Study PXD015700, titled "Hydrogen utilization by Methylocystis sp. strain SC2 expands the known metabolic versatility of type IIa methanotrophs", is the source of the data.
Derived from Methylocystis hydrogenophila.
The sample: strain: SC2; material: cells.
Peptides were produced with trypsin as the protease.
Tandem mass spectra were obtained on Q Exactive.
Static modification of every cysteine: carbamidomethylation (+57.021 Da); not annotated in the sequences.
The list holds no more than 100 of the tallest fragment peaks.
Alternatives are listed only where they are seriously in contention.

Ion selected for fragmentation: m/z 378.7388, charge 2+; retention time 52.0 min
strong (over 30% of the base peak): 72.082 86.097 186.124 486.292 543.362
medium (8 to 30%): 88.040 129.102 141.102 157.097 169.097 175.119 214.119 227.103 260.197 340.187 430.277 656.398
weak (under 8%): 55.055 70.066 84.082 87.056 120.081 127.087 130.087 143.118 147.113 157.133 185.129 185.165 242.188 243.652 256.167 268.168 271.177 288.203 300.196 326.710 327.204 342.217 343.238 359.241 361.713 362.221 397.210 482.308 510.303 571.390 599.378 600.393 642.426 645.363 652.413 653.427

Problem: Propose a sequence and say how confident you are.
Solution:
#1 NVLAALR - 98%

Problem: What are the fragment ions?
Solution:
72.082	immonium V
86.097	immonium L/I
87.056	a1
157.133	internal LA-28
175.119	y1
185.129	internal LA
186.124	a2
214.119	b2
256.167	internal LAA
271.177	y2-17
288.203	y2
327.204	b3
342.217	y3-17
359.241	y3
430.277	y4
543.362	y5
642.426	y6

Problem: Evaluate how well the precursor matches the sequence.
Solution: Error -3.1 ppm vs. calculated m/z 378.7400.

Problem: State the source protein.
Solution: Arsenate reductase (arsC, A0ABX6EM48, Methylocystis rosea), residues 16 to 22.

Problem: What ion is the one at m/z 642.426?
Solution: Peak m/z 642.426 -> y6: the last 6 residues (VLAALR), charge 1+.